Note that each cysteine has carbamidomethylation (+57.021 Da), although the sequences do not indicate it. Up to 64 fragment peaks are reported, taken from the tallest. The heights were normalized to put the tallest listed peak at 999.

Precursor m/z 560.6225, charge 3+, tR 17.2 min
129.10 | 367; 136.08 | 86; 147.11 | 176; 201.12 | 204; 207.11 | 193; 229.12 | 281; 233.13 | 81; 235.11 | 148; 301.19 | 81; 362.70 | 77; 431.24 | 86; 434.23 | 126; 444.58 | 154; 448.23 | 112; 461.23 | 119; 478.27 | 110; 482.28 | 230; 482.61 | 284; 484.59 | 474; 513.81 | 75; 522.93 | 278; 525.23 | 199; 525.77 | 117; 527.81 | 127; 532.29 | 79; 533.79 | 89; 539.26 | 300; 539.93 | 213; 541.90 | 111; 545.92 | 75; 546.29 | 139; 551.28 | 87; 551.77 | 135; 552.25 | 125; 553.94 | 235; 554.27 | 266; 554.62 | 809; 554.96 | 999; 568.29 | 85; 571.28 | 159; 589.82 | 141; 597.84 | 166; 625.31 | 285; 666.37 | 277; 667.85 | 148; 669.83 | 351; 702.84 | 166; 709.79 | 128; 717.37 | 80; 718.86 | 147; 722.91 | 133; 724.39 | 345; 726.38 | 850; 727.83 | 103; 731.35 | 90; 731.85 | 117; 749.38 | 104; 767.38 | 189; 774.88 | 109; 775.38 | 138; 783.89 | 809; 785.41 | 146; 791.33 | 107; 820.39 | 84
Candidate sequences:
#1 LDLCKHQTIHTGEK (almost certain, 99%)
Chemical formula: C71H118N22O23S
Neutral mass: 1678.846 Da
Fragment matches: y1-H2O at 129.10 | y1 at 147.11 | a2 at 201.12 | b2 at 229.12 | y4 at 434.23 | b7++ at 448.23 | y12+++ at 484.59 | y13+++ at 522.93 | y9++ at 525.77 | b9-H2O++ at 546.29 | precursor-H2O+++ at 554.62 | precursor-H2O+++ isotope at 554.96 | y5 at 571.28 | y10++ at 589.82 | y11++ at 669.83 | y12-H2O++ at 717.37 | y12++ at 726.38 | b6-H2O at 749.38 | b6 at 767.38 | y13-H2O++ at 774.88 | y13-NH3++ at 775.38 | y13++ at 783.89 | y7 at 785.41

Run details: The sample: run type: standard. Fragmented using HCD. Sample: chemically synthesised peptides.